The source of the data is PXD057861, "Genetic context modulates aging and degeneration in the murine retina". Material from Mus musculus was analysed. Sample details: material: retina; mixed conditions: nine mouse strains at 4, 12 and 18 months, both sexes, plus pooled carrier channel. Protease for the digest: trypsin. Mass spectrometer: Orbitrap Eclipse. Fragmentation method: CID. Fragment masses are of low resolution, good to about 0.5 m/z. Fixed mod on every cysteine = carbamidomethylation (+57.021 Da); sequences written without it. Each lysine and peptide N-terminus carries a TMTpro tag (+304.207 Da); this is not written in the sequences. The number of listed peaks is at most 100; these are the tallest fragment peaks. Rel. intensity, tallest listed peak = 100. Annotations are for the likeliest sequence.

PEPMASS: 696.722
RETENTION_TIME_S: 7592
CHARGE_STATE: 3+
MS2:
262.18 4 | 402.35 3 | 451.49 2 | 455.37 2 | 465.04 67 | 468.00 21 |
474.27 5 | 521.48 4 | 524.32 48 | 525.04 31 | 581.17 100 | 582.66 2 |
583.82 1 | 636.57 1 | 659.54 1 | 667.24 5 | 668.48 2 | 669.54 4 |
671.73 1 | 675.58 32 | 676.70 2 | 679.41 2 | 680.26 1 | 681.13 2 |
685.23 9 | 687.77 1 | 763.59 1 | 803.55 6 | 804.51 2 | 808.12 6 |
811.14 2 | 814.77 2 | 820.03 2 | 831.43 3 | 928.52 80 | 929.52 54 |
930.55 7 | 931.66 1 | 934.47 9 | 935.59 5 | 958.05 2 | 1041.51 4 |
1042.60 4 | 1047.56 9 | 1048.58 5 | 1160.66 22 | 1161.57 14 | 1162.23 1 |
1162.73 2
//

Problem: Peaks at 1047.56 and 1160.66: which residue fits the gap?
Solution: Between the peaks lies a gap of 113.10, matching leucine or isoleucine (L/I), for which the residue mass is 113.08.

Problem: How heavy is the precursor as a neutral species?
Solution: (m/z − 1.00728) × 3 = 2087.144 Da.

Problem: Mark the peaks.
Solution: 262.18 y2; 474.27 y4; 831.43 y7; 928.52 y8; 465.04 y8++; 1041.51 y9; 521.48 y9++; 675.58 b3; 803.55 b5; 934.47 b6; 468.00 b6++; 1047.56 b7; 524.32 b7++; 1160.66 b8; 581.17 b8++; 808.12 b12++; 676.70 b3 iso1; 804.51 b5 iso1; 929.52 y8 iso1; 935.59 b6 iso1; 1048.58 b7 iso1; 1161.57 b8 iso1

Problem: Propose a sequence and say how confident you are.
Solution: QLEAGMLIPPFIPDSR
Confidence: 99%

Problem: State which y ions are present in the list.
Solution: y2, y4, y7, y8 and y9.